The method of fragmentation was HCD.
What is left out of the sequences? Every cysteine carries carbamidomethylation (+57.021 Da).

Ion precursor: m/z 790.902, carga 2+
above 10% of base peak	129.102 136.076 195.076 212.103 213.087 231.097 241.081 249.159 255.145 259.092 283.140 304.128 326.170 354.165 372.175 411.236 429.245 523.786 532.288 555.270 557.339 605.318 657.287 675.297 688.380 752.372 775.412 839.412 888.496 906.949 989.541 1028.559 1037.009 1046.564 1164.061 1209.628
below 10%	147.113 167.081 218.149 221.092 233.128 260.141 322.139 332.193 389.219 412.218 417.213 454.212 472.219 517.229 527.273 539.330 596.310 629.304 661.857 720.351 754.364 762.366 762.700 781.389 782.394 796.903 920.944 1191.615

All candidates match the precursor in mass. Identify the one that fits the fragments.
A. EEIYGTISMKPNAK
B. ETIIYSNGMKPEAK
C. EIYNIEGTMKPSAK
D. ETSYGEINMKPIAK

A - EEIYGTISMKPNAK.

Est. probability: 99%
Matched peaks: 429.245 (y4); 259.092 (b2); 775.412 (y7); 1046.564 (y10); 136.076 (Imm-Y); 241.081 (b2-H2O); 231.097 (a2); 1209.628 (y11); 888.496 (y8); 372.175 (b3); 557.339 (y5); 129.102 (y1-H2O); 354.165 (b3-H2O); 304.128 (YGT-H2O internal); 688.380 (y6); 989.541 (y9); 283.140 (PNA internal); 605.318 (y11²⁺); 411.236 (y4-H2O); 1028.559 (y10-H2O); 212.103 (PN internal); 675.297 (b6-H2O); 523.786 (y10²⁺); 412.218 (y4-NH3); 322.139 (YGT internal); 218.149 (y2); 517.229 (b4-H2O); 260.141 (MK internal); 596.310 (y11-H2O²⁺); 147.113 (y1); 332.193 (y3); 782.394 (precursor-NH3²⁺); 221.092 (YG internal); 661.857 (y12²⁺); 1191.615 (y11-H2O)